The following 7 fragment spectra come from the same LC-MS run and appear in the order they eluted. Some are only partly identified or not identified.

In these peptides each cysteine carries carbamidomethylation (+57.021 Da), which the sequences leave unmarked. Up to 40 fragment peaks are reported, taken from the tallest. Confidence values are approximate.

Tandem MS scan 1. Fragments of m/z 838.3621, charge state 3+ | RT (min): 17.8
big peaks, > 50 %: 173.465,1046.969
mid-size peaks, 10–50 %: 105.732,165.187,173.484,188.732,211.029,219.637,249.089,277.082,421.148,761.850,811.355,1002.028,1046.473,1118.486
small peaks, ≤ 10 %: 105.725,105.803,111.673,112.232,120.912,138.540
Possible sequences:
- M[+15.9949]EGSPATQGDHSGHISEENEVER picked at isotope +1 (confidence 60%)
What each peak is:
  761.850 y13++
  1046.473 y19++
  1118.486 y21++
  277.082 b2
  811.355 b9-CH4SO
  249.089 a2
  1046.969 y19++ iso1

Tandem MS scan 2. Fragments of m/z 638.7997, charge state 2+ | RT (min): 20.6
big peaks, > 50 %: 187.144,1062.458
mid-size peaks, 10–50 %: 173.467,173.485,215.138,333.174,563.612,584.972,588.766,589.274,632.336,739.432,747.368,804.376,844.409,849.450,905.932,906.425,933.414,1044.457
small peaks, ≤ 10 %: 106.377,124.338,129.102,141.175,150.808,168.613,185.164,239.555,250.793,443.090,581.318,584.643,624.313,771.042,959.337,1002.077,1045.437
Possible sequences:
- TIEEGDEGLGEK (confidence 90%)
Explained intensity: 49% | Backbone bonds with an ion: 5 of 11 | Peptide ends: one end was not made by the enzyme
What each peak is:
  333.174 y3
  632.336 y6
  804.376 y8
  933.414 y9
  1062.458 y10
  215.138 b2
  129.102 y1-H2O
  1044.457 y10-H2O
  1045.437 y10-NH3
  187.144 a2

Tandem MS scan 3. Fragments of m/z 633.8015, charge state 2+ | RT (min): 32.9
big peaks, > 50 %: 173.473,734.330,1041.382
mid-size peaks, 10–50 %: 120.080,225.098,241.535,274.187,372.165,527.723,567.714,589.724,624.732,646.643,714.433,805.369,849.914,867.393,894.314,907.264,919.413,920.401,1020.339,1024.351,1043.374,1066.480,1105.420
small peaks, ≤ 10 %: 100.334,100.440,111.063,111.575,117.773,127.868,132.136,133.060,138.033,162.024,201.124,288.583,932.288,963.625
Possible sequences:
- LSFNATEDDVR (confidence 99%)
Explained intensity: 25% | Backbone bonds with an ion: 5 of 10 | Peptide ends: one end was not made by the enzyme
What each peak is:
  274.187 y2
  734.330 y6
  805.369 y7
  919.413 y8
  1066.480 y9
  201.124 b2
  120.080 immonium F

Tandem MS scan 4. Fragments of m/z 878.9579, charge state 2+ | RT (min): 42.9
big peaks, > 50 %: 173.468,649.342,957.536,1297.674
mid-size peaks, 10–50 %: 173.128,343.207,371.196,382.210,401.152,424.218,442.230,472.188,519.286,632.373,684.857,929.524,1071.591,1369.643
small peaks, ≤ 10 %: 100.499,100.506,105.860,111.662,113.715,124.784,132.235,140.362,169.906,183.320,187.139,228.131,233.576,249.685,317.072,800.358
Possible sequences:
- SLSTAPENPDILLSGSR (confidence 90%)
Explained intensity: 53% | Backbone bonds with an ion: 6 of 16 | Peptide ends: one end was not made by the enzyme
What each peak is:
  519.286 y5
  632.373 y6
  957.536 y9
  1071.591 y10
  1297.674 y12
  649.342 y12++
  684.857 y13++
  371.196 b4-H2O
  442.230 b5-H2O
  173.128 a2

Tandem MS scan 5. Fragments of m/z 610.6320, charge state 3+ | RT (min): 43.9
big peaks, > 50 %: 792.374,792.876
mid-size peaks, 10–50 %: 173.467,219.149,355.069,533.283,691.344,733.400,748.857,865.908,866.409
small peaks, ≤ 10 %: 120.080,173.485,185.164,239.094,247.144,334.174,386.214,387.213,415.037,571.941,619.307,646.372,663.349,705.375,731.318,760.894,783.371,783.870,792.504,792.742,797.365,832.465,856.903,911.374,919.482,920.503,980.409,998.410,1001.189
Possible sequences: unidentified

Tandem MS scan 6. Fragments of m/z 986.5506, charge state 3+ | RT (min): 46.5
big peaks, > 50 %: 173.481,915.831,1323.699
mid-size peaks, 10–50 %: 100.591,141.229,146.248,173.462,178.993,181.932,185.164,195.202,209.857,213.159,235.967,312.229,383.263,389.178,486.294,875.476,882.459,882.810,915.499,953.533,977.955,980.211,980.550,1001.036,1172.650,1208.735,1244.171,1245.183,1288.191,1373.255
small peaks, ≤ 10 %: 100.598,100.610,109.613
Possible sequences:
- VIVASSSSILHIPHTLESETQIKPEIK picked at isotope +1 (confidence 90%)
Explained intensity: 42% | Backbone bonds with an ion: 8 of 26
What each peak is:
  486.294 y4
  1172.650 y10
  875.476 y15++
  1244.171 y22++
  915.499 y25+++
  213.159 b2
  312.229 b3
  383.263 b4
  1001.036 b19++
  185.164 a2
  980.211 precursor-H2O+++
  980.550 precursor-NH3+++
  915.831 y25+++ iso1

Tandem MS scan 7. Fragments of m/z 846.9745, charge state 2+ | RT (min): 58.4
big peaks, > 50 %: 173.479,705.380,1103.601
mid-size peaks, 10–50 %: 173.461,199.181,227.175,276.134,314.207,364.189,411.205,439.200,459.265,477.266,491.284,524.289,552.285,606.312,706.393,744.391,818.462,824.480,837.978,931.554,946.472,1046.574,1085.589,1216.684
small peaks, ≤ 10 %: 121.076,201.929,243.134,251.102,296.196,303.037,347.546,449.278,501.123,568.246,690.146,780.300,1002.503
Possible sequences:
- LLSYLGDLIVN[+0.9840]GSSIK (confidence 99%)
Explained intensity: 57% | Backbone bonds with an ion: 10 of 15
What each peak is:
  491.284 y5
  606.312 y6
  705.380 y7
  818.462 y8
  931.554 y9
  1046.574 y10
  1103.601 y11
  1216.684 y12
  227.175 b2
  314.207 b3
  477.266 b4
  1085.589 y11-H2O
  296.196 b3-H2O
  459.265 b4-H2O
  744.391 b7-H2O
  199.181 a2
  449.278 a4
  837.978 precursor-H2O++
  251.102 int. SY
  364.189 int. LSY

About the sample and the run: Species sampled: Schizosaccharomyces japonicus. Experimental condition: material: vegetative cells; genotype: Pab2-TurboID fusion; treatment: bait: Pab2-TurboID proximity labeling; extract: streptavidin enrichment of biotinylated proteins. The protein sample was treated with trypsin for digestion. Tandem mass spectra were obtained on Orbitrap Fusion by means of HCD fragmentation.